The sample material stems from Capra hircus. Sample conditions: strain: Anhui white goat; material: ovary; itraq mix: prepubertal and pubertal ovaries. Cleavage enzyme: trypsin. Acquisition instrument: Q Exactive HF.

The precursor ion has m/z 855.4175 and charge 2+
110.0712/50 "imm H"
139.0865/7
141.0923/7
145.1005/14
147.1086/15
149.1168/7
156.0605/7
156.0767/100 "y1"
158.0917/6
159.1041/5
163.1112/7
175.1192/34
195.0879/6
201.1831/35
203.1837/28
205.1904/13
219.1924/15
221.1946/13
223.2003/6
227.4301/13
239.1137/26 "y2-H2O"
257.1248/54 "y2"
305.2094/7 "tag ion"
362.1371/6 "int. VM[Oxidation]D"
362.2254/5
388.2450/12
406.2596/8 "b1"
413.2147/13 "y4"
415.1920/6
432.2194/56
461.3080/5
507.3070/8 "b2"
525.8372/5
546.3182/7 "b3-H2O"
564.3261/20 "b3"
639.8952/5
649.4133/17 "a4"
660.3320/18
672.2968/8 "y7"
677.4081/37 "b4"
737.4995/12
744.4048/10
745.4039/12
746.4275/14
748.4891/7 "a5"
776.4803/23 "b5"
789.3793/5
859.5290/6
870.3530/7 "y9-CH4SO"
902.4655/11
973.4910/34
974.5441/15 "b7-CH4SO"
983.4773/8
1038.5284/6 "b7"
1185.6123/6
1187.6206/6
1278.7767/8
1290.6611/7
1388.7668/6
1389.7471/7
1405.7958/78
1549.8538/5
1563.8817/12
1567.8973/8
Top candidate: [iTRAQ8plex]-TTGIVM[Oxidation]DSGDGVTH 99%
Molecular formula: C63[13C]7H116N19[15N]O27S
Calculated mass: 1708.8245 Da
Intensity explained: 41%
Peptide ends: one end was not made by the enzyme
Residues the ladder does not order: M6-D7, S8-D10, G11-V12